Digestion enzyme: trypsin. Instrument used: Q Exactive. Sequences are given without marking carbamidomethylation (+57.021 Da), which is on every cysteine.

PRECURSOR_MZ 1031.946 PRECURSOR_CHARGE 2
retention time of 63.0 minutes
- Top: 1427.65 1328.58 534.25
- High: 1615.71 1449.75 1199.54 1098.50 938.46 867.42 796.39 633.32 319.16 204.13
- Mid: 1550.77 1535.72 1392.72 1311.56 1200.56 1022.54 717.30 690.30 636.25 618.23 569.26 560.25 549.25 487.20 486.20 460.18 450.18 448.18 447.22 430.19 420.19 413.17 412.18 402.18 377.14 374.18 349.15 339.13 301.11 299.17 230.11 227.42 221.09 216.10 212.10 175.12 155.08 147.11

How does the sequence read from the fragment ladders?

From precursor m/z 1031.946 and charge 2+, the neutral mass comes to 2061.877 Da.

Start at 19.018 (water plus a proton) and follow the y series from the C-terminus:
y1 147.11: +128.09 = K
y2 204.13: +57.02 = G
y3 319.16: +115.03 = D
y4 447.22: +128.06 = Q
y5 534.25: +87.03 = S
y6 633.32: +99.07 = V
y7 796.39: +163.07 = Y
y8 867.42: +71.03 = A
y9 938.46: +71.04 = A
y10 1098.50: +160.04 = C(+57.02)
y11 1199.54: +101.04 = T
y12 1328.58: +129.04 = E
y13 1427.65: +99.07 = V
y15 1615.71: +188.06 = a gap that fits G + M, or S + T (order open)
Between the last y ion and the whole peptide (MH+): 447.17 = a gap of unknown composition

Reading from the N-terminal end, the b series starts at a proton (1.007):
b(n) 301.11: +300.10 = a gap that fits H + Y, or N + W (order open)
b(n) 448.18: +147.07 = F
b(n) 636.25: +188.07 = a gap that fits G + M, or S + T (order open)

That gives [300.10 Da]F[188.07 Da]VETCAAYVSQDGK; these steps do not settle the rest.

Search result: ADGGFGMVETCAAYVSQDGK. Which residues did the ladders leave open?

The gap of 300.10 is ADGG, calculated 300.107.
The gap of 188.07 is GM, calculated 188.062.
Peptide mass: 2061.877 Da (calculated).

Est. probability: 99%
Peak annotations: 147.11 (y1), 204.13 (y2), 319.16 (y3), 447.22 (y4), 534.25 (y5), 633.32 (y6), 796.39 (y7), 867.42 (y8), 938.46 (y9), 1098.50 (y10), 1199.54 (y11), 1328.58 (y12), 1427.65 (y13), 1615.71 (y15), 301.11 (b4), 448.18 (b5), 636.25 (b7), 430.19 (y4-NH3), 1311.56 (y12-NH3), 487.20 (b6-H2O), 618.23 (b7-H2O), 717.30 (b8-H2O), 216.10 (a3), 420.19 (a5), 377.14 (internal DGGF)